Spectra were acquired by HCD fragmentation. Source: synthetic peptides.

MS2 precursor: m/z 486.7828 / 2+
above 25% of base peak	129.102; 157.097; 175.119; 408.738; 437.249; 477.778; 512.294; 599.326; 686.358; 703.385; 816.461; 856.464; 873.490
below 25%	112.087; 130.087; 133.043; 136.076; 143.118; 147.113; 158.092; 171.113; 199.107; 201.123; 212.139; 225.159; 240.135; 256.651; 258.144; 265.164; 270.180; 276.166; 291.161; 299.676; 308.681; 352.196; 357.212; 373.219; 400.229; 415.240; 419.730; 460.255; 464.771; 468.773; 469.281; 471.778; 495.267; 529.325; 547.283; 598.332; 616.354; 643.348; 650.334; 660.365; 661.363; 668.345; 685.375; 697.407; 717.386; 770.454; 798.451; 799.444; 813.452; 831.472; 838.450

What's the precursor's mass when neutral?
Computed: 971.551 Da. Method: (m/z − 1.00728) × 2.

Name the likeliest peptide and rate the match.
VGLSSPRTR
Match probability: 99%

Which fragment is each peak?
y6-NH3 686.358
y8^2 437.249
y8-NH3 856.464
a2 129.102
y1 175.119
y4-NH3 512.294
y5-NH3 599.326
y6 703.385
b2 157.097
parent-H2O^2 477.778
y7^2 408.738
y7 816.461
y8 873.490
y4 529.325
y7-NH3 799.444
int GL-CO 143.118
y6^2 352.196
y5 616.354
a8 770.454
y4^2 265.164
y5^2 308.681
Imm-R-NH3 112.087
b3 270.180
int GL 171.113
int GLS 258.144
int LS 201.123
y2 276.166
int GLS-H2O 240.135
y5-H2O^2 299.676
b7 697.407
b8 798.451
y7-NH3^2 400.229
y6-H2O 685.375
y3-NH3 415.240
y4-NH3^2 256.651
y1-NH3 158.092
b4 357.212

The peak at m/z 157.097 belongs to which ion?
The signal at m/z 157.097 is annotated b2: the first 2 residues (VG), charge 1+.

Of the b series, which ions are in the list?
b2, b3, b4, b7 and b8.